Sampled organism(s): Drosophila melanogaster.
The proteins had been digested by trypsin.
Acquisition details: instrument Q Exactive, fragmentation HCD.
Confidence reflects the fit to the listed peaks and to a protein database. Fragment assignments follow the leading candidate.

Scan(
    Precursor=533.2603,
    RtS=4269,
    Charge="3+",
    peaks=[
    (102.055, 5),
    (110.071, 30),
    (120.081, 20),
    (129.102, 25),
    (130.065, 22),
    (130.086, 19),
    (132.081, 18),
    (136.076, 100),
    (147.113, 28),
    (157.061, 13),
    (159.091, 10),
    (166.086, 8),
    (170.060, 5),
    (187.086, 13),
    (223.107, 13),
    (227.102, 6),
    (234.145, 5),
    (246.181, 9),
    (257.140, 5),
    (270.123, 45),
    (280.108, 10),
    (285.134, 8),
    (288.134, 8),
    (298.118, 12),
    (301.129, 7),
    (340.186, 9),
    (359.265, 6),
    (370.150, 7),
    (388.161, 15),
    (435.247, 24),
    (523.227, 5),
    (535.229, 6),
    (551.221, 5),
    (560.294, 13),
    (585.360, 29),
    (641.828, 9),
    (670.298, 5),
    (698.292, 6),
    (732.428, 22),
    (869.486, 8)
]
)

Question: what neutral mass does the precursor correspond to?
Take the m/z, subtract 1.00728, multiply what remains by 3, and you get 1596.759 Da.

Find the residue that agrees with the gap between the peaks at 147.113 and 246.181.
The interval measures 99.068 and matches valine (V), residue mass 99.068.

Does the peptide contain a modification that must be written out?
No modifications to list.

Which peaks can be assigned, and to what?
a1 = 102.055, immonium H = 110.071, immonium F = 120.081, y1-H2O = 129.102, y1-NH3 = 130.086, immonium Y = 136.076, y1 = 147.113, immonium W = 159.091, int(PE) = 227.102, y2 = 246.181, int(HF-CO) = 257.140, int(HF) = 285.134, a2 = 288.134, b2-H2O = 298.118, int(YH) = 301.129, int(PEL) = 340.186, y3 = 359.265, int(SYH-H2O) = 370.150, int(SYH) = 388.161, y7++ = 435.247, int(SYHF) = 535.229, int(YSYH) = 551.221, y9++ = 560.294, y5 = 585.360, y10++ = 641.828, y6 = 732.428, y7 = 869.486

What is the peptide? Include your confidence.
- EWYSYHFPELVK | 99%

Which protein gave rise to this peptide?
Nucleolar protein 56 (Nop56, Q8IGT5), residues 192 to 203.

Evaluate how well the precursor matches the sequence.
The expected m/z is 533.2610, making the error -1.4 ppm.

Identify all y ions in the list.
y1, y2, y3, y5, y6, y7, y9 and y10.